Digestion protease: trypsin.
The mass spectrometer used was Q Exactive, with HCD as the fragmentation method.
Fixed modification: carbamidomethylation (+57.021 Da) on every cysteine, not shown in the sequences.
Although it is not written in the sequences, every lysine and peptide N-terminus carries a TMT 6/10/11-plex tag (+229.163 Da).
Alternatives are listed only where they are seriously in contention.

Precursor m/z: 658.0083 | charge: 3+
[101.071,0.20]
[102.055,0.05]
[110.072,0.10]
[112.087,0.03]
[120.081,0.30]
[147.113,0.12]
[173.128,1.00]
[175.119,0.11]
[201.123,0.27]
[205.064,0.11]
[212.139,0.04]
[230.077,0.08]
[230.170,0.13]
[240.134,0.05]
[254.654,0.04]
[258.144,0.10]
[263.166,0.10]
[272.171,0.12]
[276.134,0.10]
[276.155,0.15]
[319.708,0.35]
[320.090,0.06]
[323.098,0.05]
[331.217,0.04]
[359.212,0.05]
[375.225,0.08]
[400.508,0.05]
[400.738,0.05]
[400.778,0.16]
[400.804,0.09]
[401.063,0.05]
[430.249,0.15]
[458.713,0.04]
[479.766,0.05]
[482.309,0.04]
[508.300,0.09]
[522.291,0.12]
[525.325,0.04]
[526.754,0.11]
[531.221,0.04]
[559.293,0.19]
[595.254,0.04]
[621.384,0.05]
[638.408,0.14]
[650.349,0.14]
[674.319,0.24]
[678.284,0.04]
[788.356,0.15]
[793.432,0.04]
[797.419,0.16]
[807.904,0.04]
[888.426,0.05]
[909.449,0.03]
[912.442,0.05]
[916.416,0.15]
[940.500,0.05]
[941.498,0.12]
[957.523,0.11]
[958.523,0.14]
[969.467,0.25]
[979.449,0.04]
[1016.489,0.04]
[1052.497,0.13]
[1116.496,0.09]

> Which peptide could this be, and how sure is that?
1. EAEDNQVFGDLPRPR: almost certain, 99%

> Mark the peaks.
mz,ion
319.71,y5^2
120.08,immonium F
674.32,b4
101.07,immonium Q
559.29,b3
916.42,b6
430.25,b2
788.36,b5
638.41,y5
230.17,cleaved tag
272.17,y2
175.12,y1
957.52,y8
263.17,y4^2
508.30,y4-17
940.50,y8-17
102.06,immonium E
359.21,b1
888.43,a6
621.38,y5-17
254.65,y4-17^2
525.33,y4
793.43,y7-17
331.22,a1
112.09,immonium R-17

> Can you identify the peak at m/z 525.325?
The ion at m/z 525.325 is y4, corresponding to the last 4 residues (PRPR), charge 1+.

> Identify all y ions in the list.
y1, y2, y4, y5 and y8.

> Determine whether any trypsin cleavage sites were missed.
Missed cleavages: none.